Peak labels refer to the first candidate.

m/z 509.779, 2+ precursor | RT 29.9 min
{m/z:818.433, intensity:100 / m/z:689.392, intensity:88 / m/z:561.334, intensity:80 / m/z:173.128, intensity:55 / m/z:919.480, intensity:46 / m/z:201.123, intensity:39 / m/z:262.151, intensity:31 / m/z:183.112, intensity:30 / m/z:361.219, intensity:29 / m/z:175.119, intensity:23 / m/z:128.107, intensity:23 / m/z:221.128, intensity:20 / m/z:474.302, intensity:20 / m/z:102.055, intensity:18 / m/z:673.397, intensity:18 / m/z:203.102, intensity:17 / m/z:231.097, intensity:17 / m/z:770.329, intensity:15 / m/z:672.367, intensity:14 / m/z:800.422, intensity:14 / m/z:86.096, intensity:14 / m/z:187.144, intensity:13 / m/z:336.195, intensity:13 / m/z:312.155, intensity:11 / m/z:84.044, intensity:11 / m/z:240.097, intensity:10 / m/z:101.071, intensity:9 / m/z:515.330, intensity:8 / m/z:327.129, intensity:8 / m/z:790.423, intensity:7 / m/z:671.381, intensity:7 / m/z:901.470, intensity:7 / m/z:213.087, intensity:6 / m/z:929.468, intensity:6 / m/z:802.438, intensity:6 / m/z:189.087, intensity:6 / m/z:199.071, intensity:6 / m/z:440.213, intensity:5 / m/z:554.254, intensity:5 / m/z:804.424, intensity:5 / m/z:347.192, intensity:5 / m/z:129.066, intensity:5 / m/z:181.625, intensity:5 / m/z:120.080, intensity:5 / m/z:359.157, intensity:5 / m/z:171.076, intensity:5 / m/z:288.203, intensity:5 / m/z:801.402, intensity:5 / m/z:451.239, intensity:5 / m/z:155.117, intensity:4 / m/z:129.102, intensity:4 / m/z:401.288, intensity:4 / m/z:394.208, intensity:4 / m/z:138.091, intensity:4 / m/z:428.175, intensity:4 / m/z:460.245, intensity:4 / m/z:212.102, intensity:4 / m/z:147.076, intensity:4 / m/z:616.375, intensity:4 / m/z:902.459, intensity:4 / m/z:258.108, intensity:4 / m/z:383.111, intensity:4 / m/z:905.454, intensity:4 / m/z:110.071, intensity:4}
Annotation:
* 818.433 = y7
* 689.392 = y6
* 561.334 = y5
* 173.128 = a2
* 919.480 = y8
* 201.123 = b2
* 262.151 = y2
* 183.112 = b2-H2O
* 361.219 = y3
* 175.119 = y1
* 474.302 = y4
* 102.055 = immonium E
* 203.102 = int. TE-CO
* 231.097 = int. TE
* 672.367 = y6-NH3
* 800.422 = y7-H2O
* 86.096 = immonium L/I
* 336.195 = y6-H2O++
* 312.155 = b3-H2O
* 84.044 = immonium E-H2O
* 240.097 = int. EQ-H2O
* 101.071 = immonium Q
* 671.381 = y6-H2O
* 901.470 = y8-H2O
* 213.087 = int. TE-H2O
* 440.213 = b4-H2O
* 359.157 = int. TEQ
* 801.402 = y7-NH3
* 451.239 = y8-H2O++
* 460.245 = y8++
* 902.459 = y8-NH3
* 258.108 = int. EQ
Candidate: VTEQSLVSR
Chance of being right: 0.99
Modified residues: none
Molecular formula: C42H75N13O16
Calculated monoisotopic mass: 1017.5455 Da
Cleavages seen: 8 of 8
Measured neutral mass: 1017.543 Da
Termini: one end was not made by the enzyme

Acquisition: Sample organism: Arabidopsis thaliana. The sample: genotype: DCS2 overexpression (YFP tag); treatment: immunoprecipitation bait DCS2 (YFP tag). The digestion used trypsin. Instrument: Orbitrap Fusion; fragmentation: HCD.